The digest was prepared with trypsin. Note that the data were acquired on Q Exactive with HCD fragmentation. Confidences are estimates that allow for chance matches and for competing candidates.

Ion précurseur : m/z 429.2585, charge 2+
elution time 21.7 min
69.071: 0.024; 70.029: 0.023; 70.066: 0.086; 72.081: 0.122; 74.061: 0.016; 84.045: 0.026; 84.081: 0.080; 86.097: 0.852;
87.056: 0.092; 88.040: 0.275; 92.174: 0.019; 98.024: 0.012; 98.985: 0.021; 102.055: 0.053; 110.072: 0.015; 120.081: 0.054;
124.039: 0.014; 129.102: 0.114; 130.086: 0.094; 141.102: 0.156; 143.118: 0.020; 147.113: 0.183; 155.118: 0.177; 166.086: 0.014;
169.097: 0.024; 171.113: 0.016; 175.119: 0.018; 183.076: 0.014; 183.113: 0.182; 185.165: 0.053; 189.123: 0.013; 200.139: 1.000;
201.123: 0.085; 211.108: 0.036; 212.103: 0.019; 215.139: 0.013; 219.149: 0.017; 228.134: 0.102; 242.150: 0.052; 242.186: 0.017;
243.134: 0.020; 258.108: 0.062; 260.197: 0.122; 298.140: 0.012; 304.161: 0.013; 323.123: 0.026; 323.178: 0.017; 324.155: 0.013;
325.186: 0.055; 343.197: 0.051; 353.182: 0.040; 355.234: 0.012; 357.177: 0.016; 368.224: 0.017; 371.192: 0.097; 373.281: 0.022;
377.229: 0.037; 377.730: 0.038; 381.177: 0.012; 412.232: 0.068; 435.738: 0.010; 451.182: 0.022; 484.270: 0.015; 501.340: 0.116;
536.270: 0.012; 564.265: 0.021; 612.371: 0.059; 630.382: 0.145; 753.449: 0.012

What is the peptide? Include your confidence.
NIEAGLIK
Probability correct: 0.99

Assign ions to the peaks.
147.11 y1 | 260.20 y2 | 373.28 y3 | 501.34 y5 | 630.38 y6 | 228.13 b2 | 357.18 b3 | 129.10 y1-H2O | 130.09 y1-NH3 | 242.19 y2-H2O | 612.37 y6-H2O | 211.11 b2-NH3 | 87.06 a1 | 200.14 a2 | 143.12 int(GL-CO) | 171.11 int(GL) | 215.14 int(IE-CO) | 242.15 int(AGL) | 243.13 int(IE) | 258.11 int(EAG) | 355.23 int(AGLI) | 371.19 int(IEAG) | 84.05 E-H2O immonium | 84.08 K-NH3 immonium | 86.10 L/I immonium | 102.06 E immonium